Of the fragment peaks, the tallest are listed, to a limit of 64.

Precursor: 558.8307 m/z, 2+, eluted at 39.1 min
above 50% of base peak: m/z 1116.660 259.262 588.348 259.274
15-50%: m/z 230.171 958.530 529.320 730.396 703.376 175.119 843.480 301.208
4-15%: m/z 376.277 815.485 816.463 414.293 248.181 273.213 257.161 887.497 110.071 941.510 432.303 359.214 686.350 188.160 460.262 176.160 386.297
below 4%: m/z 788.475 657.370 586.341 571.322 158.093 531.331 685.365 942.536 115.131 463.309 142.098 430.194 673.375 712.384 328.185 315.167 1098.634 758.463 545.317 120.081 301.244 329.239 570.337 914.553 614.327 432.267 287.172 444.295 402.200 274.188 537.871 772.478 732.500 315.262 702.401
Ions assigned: y1-NH3 = 158.093, y1 = 175.119, whole tag = 230.171, y2-NH3 = 257.161, a1 = 273.213, y2 = 274.188, b1 = 301.208, int GSGL = 315.167, a2 = 386.297, b2 = 414.293, y4 = 444.295, b3 = 529.320, y5 = 531.331, y6-H2O = 570.337, y6-NH3 = 571.322, b4 = 586.341, y6 = 588.348, b5 = 673.375, y7-H2O = 685.365, y7-NH3 = 686.350, a6 = 702.401, y7 = 703.376, b6-H2O = 712.384, b6 = 730.396, a7 = 815.485, y8 = 816.463, b7 = 843.480, p = 1116.660
Assignment: [+229.1629]-AIDGSGLVR
Probability: 0.99
Other possibilities: none close
Modified residues: a TMT 6/10/11-plex tag on the N-terminus
Formula: C45[13C]4H86N13[15N]O15
Calculated monoisotopic mass: 1115.6502 Da
Error: -3.0 ppm
Bond coverage: 8 of 8
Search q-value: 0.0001
Neutral mass: 1115.647 Da
Stretches of unproven order: none

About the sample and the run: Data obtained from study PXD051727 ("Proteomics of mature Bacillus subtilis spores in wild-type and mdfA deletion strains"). Species sampled: Bacillus subtilis PY79. Recorded for this sample: strain: PY79; material: mature spores; extract: high pH reversed-phase peptide fraction; fraction: 4. The sample was digested using trypsin. Tandem mass spectra were obtained on Orbitrap Fusion.